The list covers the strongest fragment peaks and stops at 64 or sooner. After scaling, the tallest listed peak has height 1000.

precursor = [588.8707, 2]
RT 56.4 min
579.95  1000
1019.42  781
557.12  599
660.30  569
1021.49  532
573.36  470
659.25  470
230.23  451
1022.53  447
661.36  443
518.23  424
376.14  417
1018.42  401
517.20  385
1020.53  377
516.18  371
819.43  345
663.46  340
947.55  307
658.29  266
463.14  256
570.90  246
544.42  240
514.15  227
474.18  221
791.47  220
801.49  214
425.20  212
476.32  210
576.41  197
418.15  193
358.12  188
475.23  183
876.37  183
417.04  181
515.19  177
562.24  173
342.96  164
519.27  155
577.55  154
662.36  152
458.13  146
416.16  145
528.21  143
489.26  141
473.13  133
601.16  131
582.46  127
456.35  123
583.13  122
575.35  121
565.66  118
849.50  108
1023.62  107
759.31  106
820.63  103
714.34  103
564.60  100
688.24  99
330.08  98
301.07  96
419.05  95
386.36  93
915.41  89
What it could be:
* (tmt)-AGGVSLSK(tmt) [almost certain]
Formula: C46[13C]8H95N11[15N]2O15 | Calculated mass: 1175.7280 Da | Matched intensity: 24% | Bonds covered: 6 of 7 | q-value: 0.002
Annotation: 579.95 -> prec-H2O++; 376.14 -> y1; 819.43 -> y6; 663.46 -> y4; 463.14 -> y2; 514.15 -> b4; 801.49 -> b7 or y6-H2O; 576.41 -> y3; 358.12 -> b2; 876.37 -> y7; 601.16 -> b5; 820.63 -> y6 M+1; 714.34 -> b6; 330.08 -> a2; 301.07 -> b1

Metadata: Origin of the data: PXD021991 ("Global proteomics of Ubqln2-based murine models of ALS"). Species in the dataset: Homo sapiens and Mus musculus. The study asks how loss or mutation of the proteasome shuttle UBQLN2, linked to familial ALS/FTD, changes the proteome of mouse neural tissue. This dataset is one TMT10-plex of hippocampus from Ubqln2 knockout and wild-type littermate male mice. It was split into 12 high-pH reversed-phase fractions, each analysed by SPS-MS3. Conditions of this sample: material: hippocampus; tmt channels: Ubqln2 knockout and wild type littermates mixed; method: TMT10-plex SPS-MS3, Orbitrap Fusion; fraction: 12. Digestion was done with trypsin. Fragmentation used: CID. Expect fragment mass errors of up to 0.5 m/z.